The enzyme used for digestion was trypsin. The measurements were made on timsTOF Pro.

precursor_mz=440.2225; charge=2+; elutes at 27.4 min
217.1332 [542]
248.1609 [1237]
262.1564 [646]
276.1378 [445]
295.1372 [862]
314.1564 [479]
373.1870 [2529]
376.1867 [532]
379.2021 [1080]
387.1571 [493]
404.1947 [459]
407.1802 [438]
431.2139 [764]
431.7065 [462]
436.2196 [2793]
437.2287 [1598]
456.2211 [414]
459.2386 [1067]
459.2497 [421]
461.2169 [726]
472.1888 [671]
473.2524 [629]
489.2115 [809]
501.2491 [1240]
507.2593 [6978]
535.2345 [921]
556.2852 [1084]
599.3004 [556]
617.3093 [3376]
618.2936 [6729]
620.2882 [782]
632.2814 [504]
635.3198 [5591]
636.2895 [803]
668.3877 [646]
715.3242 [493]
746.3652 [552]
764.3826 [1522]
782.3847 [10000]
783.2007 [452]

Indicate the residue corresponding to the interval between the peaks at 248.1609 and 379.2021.
They sit 131.0412 apart, and that matches methionine (M) (residue mass 131.0405).

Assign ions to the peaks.
y2 248.1609; y3 379.2021; y4 436.2196; y5 507.2593; y6 635.3198; y7 782.3847; b3 373.1870; b5 501.2491; b6 632.2814; y6-H2O 617.3093; y6-NH3 618.2936; y7-H2O 764.3826; b7-H2O 715.3242; a2 217.1332; a5 473.2524; prec-H2O^2 431.2139; prec-NH3^2 431.7065; internal FQAG 404.1947

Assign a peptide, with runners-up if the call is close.
PFQAGMTK
Match probability: 99%

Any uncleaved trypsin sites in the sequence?
Missed sites: 0.

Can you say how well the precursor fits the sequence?
The error is -1.8 ppm relative to the theoretical m/z of 440.2233.

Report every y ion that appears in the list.
y2, y3, y4, y5, y6 and y7.